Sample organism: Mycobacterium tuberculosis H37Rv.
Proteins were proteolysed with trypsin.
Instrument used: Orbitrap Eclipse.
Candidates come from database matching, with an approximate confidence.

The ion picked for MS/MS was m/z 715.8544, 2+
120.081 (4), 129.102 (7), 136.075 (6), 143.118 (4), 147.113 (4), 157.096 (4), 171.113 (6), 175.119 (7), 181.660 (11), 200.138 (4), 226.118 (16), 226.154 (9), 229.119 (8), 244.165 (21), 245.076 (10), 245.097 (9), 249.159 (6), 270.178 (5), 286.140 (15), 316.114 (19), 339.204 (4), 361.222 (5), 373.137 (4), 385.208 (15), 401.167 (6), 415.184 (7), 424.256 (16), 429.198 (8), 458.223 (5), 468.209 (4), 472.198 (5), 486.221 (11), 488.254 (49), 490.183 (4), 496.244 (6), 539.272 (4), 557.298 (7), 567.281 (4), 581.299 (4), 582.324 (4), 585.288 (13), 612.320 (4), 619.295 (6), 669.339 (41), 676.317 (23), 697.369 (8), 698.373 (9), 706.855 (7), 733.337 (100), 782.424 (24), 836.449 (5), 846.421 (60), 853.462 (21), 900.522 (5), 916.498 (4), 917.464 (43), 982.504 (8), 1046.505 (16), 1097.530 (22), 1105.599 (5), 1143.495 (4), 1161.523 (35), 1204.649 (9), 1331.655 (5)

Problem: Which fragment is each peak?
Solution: y1 (147.113); y2 (244.165); y4 (488.254); y5 (619.295); y6 (676.317); y7 (733.337); y8 (846.421); y9 (917.464); y10 (1046.505); y11 (1161.523); b2 (157.096); b3 (270.178); b4 (385.208); b6 (585.288); b7 (698.373); y2-H2O (226.154); y4-CH4SO (424.256); y6-CH4SO (612.320); y7-CH4SO (669.339); y8-CH4SO (782.424); y9-CH4SO (853.462); y10-CH4SO (982.504); y11-CH4SO (1097.530); b5-H2O (496.244); b6-H2O (567.281); a2 (129.102); p-H2O++ (706.855); int GI-CO (143.118); int GI (171.113); int ID (229.119); int DE (245.076); int PM[+15.9949] (245.097); int GID (286.140); int DEA (316.114); int GIDE (415.184); int IDEA (429.198)

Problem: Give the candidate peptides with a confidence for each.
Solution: VGIDEALGGMPM[+15.9949]PK
Estimated confidence: very strong

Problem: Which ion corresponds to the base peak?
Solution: The peak at m/z 733.337 comes from y7, that is, the last 7 residues (GGMPMPK), charge 1+.

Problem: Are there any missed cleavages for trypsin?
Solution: None were missed.

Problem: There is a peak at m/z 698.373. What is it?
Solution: m/z 698.373, ion b7, the first 7 residues (VGIDEAL), charge 1+.

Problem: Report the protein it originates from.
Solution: Broad-specificity linear acyl-CoA dehydrogenase FadE5 (fadE5, O53666), residues 95 to 108.